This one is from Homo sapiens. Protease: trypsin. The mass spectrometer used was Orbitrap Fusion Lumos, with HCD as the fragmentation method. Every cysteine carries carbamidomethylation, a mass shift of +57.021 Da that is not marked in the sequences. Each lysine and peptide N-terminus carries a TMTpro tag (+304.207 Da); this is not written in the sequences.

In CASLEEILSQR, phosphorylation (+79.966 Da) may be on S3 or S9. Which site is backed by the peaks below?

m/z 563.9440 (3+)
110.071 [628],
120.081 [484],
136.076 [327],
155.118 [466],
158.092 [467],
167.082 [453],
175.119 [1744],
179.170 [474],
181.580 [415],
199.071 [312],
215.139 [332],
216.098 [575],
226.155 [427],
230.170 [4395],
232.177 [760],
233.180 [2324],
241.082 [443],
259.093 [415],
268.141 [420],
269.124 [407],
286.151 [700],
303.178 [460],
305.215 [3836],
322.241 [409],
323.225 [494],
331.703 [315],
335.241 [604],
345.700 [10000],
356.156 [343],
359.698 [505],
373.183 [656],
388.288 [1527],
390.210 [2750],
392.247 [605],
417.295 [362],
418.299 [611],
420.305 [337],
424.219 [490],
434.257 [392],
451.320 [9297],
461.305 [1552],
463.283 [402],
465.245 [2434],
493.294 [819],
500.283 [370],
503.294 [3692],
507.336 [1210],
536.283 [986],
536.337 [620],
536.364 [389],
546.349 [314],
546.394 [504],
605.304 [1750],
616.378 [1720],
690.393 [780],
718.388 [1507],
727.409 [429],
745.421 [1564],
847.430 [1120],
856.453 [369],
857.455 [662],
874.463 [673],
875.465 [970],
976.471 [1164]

Site: S3. Peptide: CAS[Phospho]LEEILSQR. Take y3 at 390.210, y4 at 503.294 and y5 at 616.378: this evidence fits S3 and not S9.

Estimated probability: 99%
Matched peaks:
* 175.119 = y1 +R
* 303.178 = y2 +Q
* 390.210 = y3 +S
* 503.294 = y4 +L
* 616.378 = y5 +I
* 745.421 = y6 +E
* 874.463 = y7 +E
* 465.245 = b1 +C
* 536.283 = b2 +A
* 158.092 = y1-NH3
* 286.151 = y2-NH3
* 373.183 = y3-NH3
* 727.409 = y6-H2O
* 856.453 = y7-H2O
* 605.304 = b3-H3PO4
* 718.388 = b4-H3PO4
* 847.430 = b5-H3PO4
* 976.471 = b6-H3PO4
* 305.215 = intact tag